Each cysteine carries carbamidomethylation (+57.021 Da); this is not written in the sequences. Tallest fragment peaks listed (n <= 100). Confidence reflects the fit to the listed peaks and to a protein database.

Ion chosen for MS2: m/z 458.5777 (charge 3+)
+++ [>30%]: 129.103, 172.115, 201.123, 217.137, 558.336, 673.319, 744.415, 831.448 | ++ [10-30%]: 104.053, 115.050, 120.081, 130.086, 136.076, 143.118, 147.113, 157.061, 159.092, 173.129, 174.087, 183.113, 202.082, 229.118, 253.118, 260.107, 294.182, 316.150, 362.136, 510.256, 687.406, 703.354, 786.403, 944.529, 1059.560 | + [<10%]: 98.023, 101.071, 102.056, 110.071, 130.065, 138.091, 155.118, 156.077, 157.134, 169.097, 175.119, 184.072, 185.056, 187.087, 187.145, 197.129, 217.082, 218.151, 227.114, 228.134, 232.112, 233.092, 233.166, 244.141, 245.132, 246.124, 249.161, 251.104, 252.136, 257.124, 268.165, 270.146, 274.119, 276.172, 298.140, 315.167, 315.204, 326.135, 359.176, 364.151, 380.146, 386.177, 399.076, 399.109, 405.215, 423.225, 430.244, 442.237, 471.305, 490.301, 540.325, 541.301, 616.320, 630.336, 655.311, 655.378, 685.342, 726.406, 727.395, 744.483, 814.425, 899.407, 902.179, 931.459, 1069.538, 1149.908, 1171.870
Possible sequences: {"NSIDLSWSRPAK": "99%"}
PTMs: none
Matched intensity: 42%
Bond coverage: 11 of 11
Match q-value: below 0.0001
Observed mass: 1372.711 Da
Peak labels: 129.103 y1-H2O | 130.086 y1-NH3 | 147.113 y1 | 159.092 imm W | 174.087 a2 | 184.072 b2-H2O | 185.056 b2-NH3 | 201.123 y2-NH3 | 202.082 b2 | 218.151 y2 | 298.140 b3-NH3 | 315.167 b3 | 315.204 y3 | 316.150 int(SID) | 471.305 y4 | 540.325 y5-H2O | 558.336 y5 | 630.336 y11++ | 726.406 y6-H2O | 727.395 y6-NH3 | 744.415 y6 | 814.425 y7-NH3 | 831.448 y7 | 944.529 y8 | 1059.560 y9
Probable second peptide in the scan: MIYSEFK/2 at m/z 459.23, with 245.132 b2 | 294.182 y2 | 423.225 y3 | 510.256 y4 | 673.319 y5 | 786.403 y6

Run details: Derived from Schistosoma mansoni. The sample: material: esophageal fragment; time: adult, 45 days after mouse infection. Proteins were digested with trypsin.